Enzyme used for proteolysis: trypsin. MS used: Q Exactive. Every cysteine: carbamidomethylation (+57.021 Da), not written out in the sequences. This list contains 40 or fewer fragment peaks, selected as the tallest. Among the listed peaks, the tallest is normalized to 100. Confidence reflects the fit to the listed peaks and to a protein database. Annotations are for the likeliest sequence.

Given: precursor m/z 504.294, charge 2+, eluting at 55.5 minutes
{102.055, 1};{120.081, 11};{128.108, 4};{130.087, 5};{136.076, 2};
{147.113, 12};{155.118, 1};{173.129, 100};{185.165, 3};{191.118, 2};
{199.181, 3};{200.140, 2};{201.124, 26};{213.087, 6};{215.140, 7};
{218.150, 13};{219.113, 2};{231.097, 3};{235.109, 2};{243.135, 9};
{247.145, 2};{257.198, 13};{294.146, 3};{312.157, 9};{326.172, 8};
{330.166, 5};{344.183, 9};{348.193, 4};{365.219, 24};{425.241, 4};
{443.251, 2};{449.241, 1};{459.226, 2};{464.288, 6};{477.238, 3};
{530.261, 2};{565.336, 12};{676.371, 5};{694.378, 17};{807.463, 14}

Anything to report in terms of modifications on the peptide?
No modification to report.

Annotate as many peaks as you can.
{"173.13": "a2", "201.12": "b2", "365.22": "y3", "694.38": "y6", "807.46": "y7", "218.15": "y2", "565.34": "y5", "147.11": "y1", "120.08": "Imm-F", "243.14": "int. IE", "344.18": "int. IET", "312.16": "int. ETV-H2O", "326.17": "int. IET-H2O", "215.14": "int. IE-CO", "213.09": "int. ET-H2O", "464.29": "y4", "130.09": "y1-NH3", "330.17": "int. ETV", "676.37": "y6-H2O", "425.24": "b4-H2O", "348.19": "y3-NH3", "231.10": "int. ET", "477.24": "int. ETVF", "247.15": "int. VF", "443.25": "b4", "200.14": "y2-H2O", "191.12": "int. FA-CO", "219.11": "int. FA", "102.06": "Imm-E"}

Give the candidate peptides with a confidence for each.
1. SLIETVFAK, probability 99%

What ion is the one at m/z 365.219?
m/z 365.219 is identified as y3, representing the last 3 residues (FAK), charge 1+.

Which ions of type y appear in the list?
y1, y2, y3, y4, y5, y6 and y7.

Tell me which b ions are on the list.
b2 and b4.

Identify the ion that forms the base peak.
mz=173.129; ion=a2; description=the first 2 residues (SL), charge 1+, minus CO